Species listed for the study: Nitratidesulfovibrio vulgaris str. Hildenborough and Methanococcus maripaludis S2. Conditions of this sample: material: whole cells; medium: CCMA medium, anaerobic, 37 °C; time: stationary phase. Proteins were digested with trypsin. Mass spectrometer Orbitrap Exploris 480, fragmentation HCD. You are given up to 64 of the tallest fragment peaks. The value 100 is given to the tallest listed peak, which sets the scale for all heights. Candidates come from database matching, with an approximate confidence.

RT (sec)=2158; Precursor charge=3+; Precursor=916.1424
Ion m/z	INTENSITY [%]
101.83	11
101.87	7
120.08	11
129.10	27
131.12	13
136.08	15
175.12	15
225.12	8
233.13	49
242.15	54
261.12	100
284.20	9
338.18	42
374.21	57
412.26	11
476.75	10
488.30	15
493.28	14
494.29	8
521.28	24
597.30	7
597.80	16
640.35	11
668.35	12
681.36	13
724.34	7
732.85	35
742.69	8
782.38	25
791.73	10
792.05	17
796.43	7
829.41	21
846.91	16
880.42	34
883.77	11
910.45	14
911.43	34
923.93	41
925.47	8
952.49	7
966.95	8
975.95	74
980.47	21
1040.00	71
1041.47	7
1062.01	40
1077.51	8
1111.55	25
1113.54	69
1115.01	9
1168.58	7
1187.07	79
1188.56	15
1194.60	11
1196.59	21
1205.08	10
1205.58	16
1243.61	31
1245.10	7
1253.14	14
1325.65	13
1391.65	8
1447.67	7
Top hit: LQIGLVYISPVGDAGWSYSHDQGRK
Match probability: 0.90
Modifications: none
Molecular formula: C124H188N34O37
Calculated monoisotopic mass: 2745.3875 Da
Mass error: +6.5 ppm
Cleavages seen: 11 of 24
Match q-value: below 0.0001
Protein: Membrane protein, Bmp family (DVU_1067, Q72D62)
Position in protein: 55-79
Assigned peaks:
129.10	y1-H2O
136.08	immonium Y
225.12	b2-NH3
242.15	b2
284.20	int. IGL
412.26	b4
488.30	y4
880.42	y16++
923.93	y17++
980.47	y18++
1062.01	y19++
1077.51	y9
1111.55	y20++
1196.59	y22++
1253.14	y23++
1391.65	y12